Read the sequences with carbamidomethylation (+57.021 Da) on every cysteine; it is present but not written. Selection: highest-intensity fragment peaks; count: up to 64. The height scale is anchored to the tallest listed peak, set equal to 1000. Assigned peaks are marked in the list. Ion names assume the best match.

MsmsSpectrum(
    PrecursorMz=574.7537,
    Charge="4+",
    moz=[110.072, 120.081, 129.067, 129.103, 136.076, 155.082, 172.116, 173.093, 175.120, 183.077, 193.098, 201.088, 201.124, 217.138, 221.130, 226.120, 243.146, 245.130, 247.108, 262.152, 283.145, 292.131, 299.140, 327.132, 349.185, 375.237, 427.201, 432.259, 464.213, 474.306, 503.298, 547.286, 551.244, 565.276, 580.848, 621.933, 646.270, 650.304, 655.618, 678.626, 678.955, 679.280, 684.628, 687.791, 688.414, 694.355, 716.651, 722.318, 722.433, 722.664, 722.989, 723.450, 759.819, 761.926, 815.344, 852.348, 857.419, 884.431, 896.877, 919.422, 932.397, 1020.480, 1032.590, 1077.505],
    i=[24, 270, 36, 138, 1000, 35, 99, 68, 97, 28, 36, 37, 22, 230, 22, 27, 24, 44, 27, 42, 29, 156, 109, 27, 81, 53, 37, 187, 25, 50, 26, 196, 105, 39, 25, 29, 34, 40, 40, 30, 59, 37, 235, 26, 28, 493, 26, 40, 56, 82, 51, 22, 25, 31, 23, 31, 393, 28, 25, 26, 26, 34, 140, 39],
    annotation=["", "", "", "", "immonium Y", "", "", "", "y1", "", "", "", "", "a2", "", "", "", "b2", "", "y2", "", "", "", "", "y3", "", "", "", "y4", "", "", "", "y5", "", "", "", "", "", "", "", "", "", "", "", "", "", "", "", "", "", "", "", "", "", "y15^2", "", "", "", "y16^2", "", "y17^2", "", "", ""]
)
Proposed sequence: MLSTAYEQSAQAAQQVSDSSR + a calcium ion in place of two protons (+37.947 Da) (site open)
Match probability: 75%
Next best: anything else - 25%
Measured neutral mass: 2294.986 Da

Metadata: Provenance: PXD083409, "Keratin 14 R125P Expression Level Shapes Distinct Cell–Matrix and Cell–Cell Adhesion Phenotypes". Sample: Homo sapiens. Experimental condition: material: integrin adhesion complexes from keratinocytes; time: 72 h culture; extract: DTBP-crosslinked integrin adhesion complex isolation, in-gel trypsin digestion. Proteins were cut into peptides with trypsin. Measurements were performed with Q Exactive HF as the instrument.